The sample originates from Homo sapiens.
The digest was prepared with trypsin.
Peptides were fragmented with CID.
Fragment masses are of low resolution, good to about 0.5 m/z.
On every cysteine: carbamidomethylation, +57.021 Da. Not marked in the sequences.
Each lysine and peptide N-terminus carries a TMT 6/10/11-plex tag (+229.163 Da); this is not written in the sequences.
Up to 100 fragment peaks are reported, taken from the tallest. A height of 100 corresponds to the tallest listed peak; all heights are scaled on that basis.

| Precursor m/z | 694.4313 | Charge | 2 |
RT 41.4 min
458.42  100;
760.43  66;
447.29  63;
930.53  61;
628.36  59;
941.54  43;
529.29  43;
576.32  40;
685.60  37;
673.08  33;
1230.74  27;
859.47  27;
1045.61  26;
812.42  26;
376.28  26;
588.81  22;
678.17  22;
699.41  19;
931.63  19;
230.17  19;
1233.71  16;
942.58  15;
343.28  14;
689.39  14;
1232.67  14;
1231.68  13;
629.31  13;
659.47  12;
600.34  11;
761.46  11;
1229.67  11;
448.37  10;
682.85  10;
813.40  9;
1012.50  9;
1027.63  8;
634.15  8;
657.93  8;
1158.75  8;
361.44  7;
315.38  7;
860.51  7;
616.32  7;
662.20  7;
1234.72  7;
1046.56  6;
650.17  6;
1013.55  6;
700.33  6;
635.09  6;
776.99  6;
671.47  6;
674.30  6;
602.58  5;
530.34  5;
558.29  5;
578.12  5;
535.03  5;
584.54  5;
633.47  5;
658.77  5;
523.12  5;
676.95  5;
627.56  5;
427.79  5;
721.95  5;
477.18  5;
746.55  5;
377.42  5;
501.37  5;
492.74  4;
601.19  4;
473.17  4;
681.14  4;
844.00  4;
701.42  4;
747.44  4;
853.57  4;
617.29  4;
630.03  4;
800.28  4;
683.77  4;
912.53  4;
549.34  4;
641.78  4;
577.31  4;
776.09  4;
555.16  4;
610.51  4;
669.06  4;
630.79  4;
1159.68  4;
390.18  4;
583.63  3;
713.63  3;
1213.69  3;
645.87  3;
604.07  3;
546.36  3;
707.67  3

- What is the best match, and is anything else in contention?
  * LDAVAIEAK - secure, 99%

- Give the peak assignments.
  343.28 (b1+) | 376.28 (y1+) | 377.42 (y1+ isotope) | 447.29 (y2+) | 448.37 (y2+ isotope) | 458.42 (b2+) | 501.37 (a3+) | 529.29 (b3+) | 530.34 (b3+ isotope) | 558.29 (y3-H2O+) | 576.32 (y3+) | 577.31 (y3+ isotope) | 600.34 (a4+) | 628.36 (b4+) | 629.31 (b4+ isotope) | 685.60 (precursor-H2O++) | 689.39 (y4+) | 699.41 (b5+) | 700.33 (b5+ isotope) | 760.43 (y5+) | 761.46 (y5+ isotope) | 812.42 (b6+) | 813.40 (b6+ isotope) | 859.47 (y6+) | 860.51 (y6+ isotope) | 912.53 (y7-H2O+) | 930.53 (y7+) | 931.63 (y7+ isotope) | 941.54 (b7+) | 942.58 (b7+ isotope) | 1012.50 (b8+) | 1013.55 (b8+ isotope) | 1027.63 (y8-H2O+) | 1045.61 (y8+) | 1046.56 (y8+ isotope)

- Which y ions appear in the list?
  y1, y2, y3, y4, y5, y6, y7 and y8.

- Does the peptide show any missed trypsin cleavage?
  The peptide contains none.

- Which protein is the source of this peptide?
  Ankyrin repeat- and BTB/POZ domain-containing protein 3 (ABTB3, A6QL63), residues 559 to 567.

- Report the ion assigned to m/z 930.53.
  The ion at m/z 930.53 is y7+, corresponding to the last 7 residues (AVAIEAK), charge 1+.